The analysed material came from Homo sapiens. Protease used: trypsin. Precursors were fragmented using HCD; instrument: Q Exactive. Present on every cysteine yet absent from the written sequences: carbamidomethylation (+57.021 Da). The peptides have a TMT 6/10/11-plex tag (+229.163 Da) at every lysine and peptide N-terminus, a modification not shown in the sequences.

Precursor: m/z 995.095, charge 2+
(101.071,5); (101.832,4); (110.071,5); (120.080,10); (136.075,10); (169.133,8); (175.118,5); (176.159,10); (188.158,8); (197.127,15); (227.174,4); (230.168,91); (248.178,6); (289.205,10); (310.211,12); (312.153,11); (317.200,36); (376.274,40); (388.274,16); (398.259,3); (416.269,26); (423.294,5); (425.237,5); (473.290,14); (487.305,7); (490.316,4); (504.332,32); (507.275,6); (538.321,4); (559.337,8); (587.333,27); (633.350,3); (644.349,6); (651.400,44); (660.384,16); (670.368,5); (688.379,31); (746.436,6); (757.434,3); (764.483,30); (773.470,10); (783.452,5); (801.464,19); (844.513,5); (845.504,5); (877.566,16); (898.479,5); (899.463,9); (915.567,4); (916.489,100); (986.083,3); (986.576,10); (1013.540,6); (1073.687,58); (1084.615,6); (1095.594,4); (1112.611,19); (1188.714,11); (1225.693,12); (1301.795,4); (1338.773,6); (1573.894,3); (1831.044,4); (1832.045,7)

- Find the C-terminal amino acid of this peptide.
  The residue is lysine (K).

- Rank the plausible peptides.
  1. SVGNTIDPVILFQK (confident)

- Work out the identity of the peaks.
  imm(Q) 101.071, imm(F) 120.080, PV-CO internal 169.133, PV internal 197.127, IL internal 227.174, cleaved tag 230.168, a1 289.205, PVI internal 310.211, DPV internal 312.153, b1 317.200, y1 376.274, a2 388.274, b2-H2O 398.259, b2 416.269, PVIL internal 423.294, IDPV internal 425.237, b3 473.290, y2-NH3 487.305, y2 504.332, a4 559.337, b4 587.333, y3 651.400, a5 660.384, b5-H2O 670.368, b5 688.379, y4 764.483, a6 773.470, b6-H2O 783.452, b6 801.464, y5 877.566, b7-H2O 898.479, b7-NH3 899.463, b7 916.489, p-H2O 2+ 986.083, p-NH3 2+ 986.576, b8 1013.540, y7 1073.687, a9 1084.615, b9 1112.611, y8 1188.714, b10 1225.693, y9 1301.795, b11 1338.773, y12 1573.894

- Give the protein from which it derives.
  Microtubule-associated protein 1B (MAP1B, P46821), residues 401 to 414.

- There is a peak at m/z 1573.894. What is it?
  m/z 1573.894: y12, the last 12 residues (GNTIDPVILFQK), charge 1+.